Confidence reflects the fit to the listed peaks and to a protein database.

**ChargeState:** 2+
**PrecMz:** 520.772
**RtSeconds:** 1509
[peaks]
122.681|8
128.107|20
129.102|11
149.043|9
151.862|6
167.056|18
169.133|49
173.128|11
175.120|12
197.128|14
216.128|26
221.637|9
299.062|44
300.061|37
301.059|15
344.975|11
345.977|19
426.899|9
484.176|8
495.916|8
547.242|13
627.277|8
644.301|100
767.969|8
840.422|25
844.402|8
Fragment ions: 175.120 y1 +R | 644.301 y5 | 844.402 y7 +SL | 197.128 b2 +VP | 627.277 y5-NH3 | 169.133 a2
Proposed peptide: VPSLEPENR
Est. probability: 90%
Share of listed intensity explained: 38%; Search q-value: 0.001; Stretches of unproven order: V1-P2, S3-L4, E5-N8

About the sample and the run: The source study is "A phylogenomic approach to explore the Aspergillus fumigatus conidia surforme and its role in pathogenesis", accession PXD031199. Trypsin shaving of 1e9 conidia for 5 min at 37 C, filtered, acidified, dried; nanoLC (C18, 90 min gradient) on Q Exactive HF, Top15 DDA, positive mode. Sample conditions: material: conidial surface peptides (trypsin shaving); medium: potato dextrose agar. Cleavage enzyme: trypsin. Mass spectrometer used: Q Exactive HF.